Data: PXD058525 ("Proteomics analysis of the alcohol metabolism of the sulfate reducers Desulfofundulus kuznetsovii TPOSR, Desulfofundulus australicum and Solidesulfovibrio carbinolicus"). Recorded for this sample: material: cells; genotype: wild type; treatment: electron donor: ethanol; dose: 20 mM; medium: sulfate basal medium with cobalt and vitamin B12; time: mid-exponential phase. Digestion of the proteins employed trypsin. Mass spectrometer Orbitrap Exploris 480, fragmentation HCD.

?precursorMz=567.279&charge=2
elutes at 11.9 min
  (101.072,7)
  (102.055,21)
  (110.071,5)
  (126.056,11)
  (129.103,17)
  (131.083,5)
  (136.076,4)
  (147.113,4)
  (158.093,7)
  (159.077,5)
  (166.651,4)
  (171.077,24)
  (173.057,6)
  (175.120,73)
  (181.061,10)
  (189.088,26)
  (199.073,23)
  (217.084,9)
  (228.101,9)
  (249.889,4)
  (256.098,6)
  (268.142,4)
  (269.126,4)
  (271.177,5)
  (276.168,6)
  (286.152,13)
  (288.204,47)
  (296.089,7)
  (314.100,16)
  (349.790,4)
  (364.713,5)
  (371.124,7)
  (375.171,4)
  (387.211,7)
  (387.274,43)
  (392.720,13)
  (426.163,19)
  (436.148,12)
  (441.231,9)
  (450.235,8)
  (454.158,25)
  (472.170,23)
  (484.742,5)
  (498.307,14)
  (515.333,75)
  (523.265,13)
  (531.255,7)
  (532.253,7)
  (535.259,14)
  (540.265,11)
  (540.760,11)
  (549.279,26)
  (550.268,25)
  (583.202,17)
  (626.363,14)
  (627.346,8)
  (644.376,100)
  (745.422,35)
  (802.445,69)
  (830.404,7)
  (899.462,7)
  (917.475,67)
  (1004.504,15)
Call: ESDGTEQVLR 99%
Theoretical neutral mass: 1132.5360 Da | Cleavages seen: 9 of 9 | Protein: 3'(2'),5'-bisphosphate nucleotidase CysQ (cysQ, A0A4P6HFP8) | Residues: 139-148 | Residues whose order the peaks leave open: none
Assigned peaks: {"101.072": "imm Q", "102.055": "a1", "131.083": "internal-GT-CO", "158.093": "y1-NH3", "159.077": "internal-GT", "173.057": "internal-DG", "175.120": "y1", "189.088": "a2", "199.073": "b2-H2O", "217.084": "b2", "271.177": "y2-NH3", "288.204": "y2", "314.100": "b3-H2O", "371.124": "b4-H2O", "387.274": "y3", "392.720": "y7-H2O++", "450.235": "y8-H2O++", "472.170": "b5-H2O", "498.307": "y4-NH3", "515.333": "y4", "626.363": "y5-H2O", "627.346": "y5-NH3", "644.376": "y5", "745.422": "y6", "802.445": "y7", "899.462": "y8-H2O", "917.475": "y8", "1004.504": "y9"}